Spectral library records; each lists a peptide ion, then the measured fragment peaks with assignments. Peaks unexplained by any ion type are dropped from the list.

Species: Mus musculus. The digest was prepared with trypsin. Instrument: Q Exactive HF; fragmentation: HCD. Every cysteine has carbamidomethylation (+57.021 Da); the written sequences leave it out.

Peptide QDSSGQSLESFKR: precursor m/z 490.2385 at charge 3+
102.055 11 imm E
120.081 100 imm F
147.076 14 internal SS-28
157.061 8 internal SS-18
173.129 17 internal SL-28
175.071 8 internal SS
175.119 41 y1
186.088 14 internal GQ
201.123 8 internal SL
216.098 7 a2
226.082 7 b2-18
227.067 17 b2-17
244.093 8 b2
269.159 8 y4^2+
273.119 9 internal SGQ
303.214 9 y2
314.099 10 b3-17
324.676 9 y5-18^2+
390.224 10 y6^2+
433.741 20 y7^2+
450.287 15 y3
457.168 9 b5-18
484.234 11 prec-18^3+
484.570 13 prec-18^3+ isotope
517.768 8 y9-17^2+
526.281 22 y9^2+
537.315 62 y4
561.288 8 y10-17^2+
569.793 17 y10^2+
585.224 15 b6-18
613.309 8 y11^2+
648.343 11 y5-18
666.357 94 y5
672.259 21 b7-18
779.440 30 y6
866.474 60 y7
Probability correct: 0.99

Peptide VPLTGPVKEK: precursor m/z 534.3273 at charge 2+
84.081 16 imm K-17
86.097 11 imm L/I
101.108 3 imm K
129.103 25 y1-18
130.087 6 y1-17
147.113 10 y1
169.134 24 a2
183.149 39 internal PL-28
197.129 30 b2
211.144 23 internal PL
215.139 2 internal LT
254.151 3 internal GPV
258.145 6 y2-18
276.156 5 y2
294.183 2 internal PLT-18
310.212 5 b3
312.191 11 internal PLT
325.224 4 internal PVK
355.197 2 internal TGPV
370.719 5 y7-18^2+
379.724 4 y7^2+
383.268 3 a4
404.251 6 y3
411.260 6 b4
436.264 6 y8^2+
475.787 23 y9-18^2+
484.793 100 y9^2+
525.324 9 prec-18^2+
600.369 11 y5
657.394 26 y6
740.434 5 y7-18
758.441 68 y7
853.507 3 y8-18
871.528 28 y8
921.537 3 b9
968.576 9 y9
Probability correct: 0.99